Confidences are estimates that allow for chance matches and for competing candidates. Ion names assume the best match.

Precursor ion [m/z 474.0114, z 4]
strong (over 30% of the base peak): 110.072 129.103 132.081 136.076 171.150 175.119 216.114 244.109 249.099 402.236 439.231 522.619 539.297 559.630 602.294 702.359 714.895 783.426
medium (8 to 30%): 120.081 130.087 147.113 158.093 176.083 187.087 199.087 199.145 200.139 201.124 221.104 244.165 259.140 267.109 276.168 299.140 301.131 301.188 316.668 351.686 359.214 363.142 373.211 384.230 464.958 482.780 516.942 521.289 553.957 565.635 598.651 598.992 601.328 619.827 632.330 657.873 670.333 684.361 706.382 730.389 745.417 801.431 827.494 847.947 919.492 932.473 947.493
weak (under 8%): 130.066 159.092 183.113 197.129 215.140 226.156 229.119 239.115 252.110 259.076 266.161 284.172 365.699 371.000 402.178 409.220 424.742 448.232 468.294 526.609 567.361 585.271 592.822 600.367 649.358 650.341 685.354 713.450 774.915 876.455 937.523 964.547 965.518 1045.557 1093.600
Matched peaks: 714.895 y11^2 | 602.294 y4 | 171.150 a2 | 439.231 y3 | 522.619 y12^3 | 136.076 Imm-Y | 110.072 Imm-H | 175.119 y1 | 783.426 y12^2 | 249.099 int(EH-18) | 657.873 y10^2 | 706.382 y11-17^2 | 730.389 y5 | 801.431 y6 | 276.168 y2 | 199.145 b2 | 201.124 int(VE-28) | 267.109 int(EH) | 200.139 int(AK) | 601.328 y9^2 | 565.635 y13^3 | 847.947 y13^2 | 932.473 y7 | 259.140 y2-17 | 158.093 y1-17 | 598.651 y14^3 | 239.115 int(EH-28) | 1045.557 y8 | 229.119 int(VE) | 424.742 b7^2 | 252.110 int(HN) | 365.699 y5^2 | 774.915 y12-17^2 | 585.271 y4-17 | 649.358 y10-17^2 | 592.822 y9-17^2
Call: VVEHNIRIMAKYYTR
How sure: 0.99
Mods: none | Mass error: +3.9 ppm | Organism: Homo sapiens | Neutral mass: 1892.016 Da | Stretches of unproven order: none
Probable second peptide in the scan: GWYHTGPK [z=2] - 147.113 y1 | 244.109 b2 | 244.165 y2 | 301.188 y3 | 402.236 y4 | 539.297 y5 | 702.359 y6

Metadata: Sampled organism(s): Homo sapiens. Proteolysis: trypsin. Fragmented using HCD.